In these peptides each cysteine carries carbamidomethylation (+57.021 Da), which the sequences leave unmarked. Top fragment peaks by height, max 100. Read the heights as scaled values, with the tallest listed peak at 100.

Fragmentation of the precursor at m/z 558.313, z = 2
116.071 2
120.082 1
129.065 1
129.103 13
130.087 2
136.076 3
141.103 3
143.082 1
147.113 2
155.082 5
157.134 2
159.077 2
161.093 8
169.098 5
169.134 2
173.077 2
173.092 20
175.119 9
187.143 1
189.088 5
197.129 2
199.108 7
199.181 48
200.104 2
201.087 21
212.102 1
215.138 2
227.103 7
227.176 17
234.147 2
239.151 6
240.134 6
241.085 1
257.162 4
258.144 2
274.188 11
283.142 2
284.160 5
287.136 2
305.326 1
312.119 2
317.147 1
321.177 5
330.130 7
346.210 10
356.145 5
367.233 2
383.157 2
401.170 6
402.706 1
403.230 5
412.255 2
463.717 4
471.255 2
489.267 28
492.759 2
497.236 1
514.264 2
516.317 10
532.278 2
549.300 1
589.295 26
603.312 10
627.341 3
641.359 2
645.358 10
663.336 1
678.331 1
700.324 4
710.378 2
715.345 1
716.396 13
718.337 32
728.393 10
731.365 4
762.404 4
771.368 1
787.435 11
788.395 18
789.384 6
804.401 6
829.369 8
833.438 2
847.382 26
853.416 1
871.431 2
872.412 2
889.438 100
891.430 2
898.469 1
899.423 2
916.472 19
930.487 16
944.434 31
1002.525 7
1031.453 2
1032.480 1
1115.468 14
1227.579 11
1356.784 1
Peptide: IITGQNPASSK
Conf.: probable, 90%
Monoisotopic mass: 1114.5982 Da | Share of listed intensity explained: 37% | Bonds covered: 9 of 10 | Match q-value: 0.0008 | Precursor neutral mass: 1114.611 Da | Residues the ladder does not order: P7-A8
Marked peaks:
y(9)+ 889.438
a(2)+ 199.181
y(5)+ 489.267
y(8)+ 788.395
b(2)+ 227.176
y(1)-H2O+ 129.103
y(6)+ 603.312
y(10)+ 1002.525
y(3)+ 321.177
y(7)+ 731.365
b(6)+ 627.341
y(9)-H2O+ 871.431
int NPA 283.142
y(10)-H2O++ 492.759
b(4)-H2O+ 367.233
int TGQ 287.136
y(1)+ 147.113
y(1)-NH3+ 130.087
y(5)-H2O+ 471.255
y(9)-NH3+ 872.412
y(2)+ 234.147
precursor-H2O++ 549.300
y(8)-NH3+ 771.368

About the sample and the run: Sample from Verticillium dahliae JR2. Sample details: strain: JR2; material: mycelium; medium: potato dextrose medium; time: 72 h growth; extract: GFP-Trap affinity pull-down. Digestion: trypsin. The instrument was Q Exactive HF. The software merged each recognised isotope cluster into one peak at charge 1.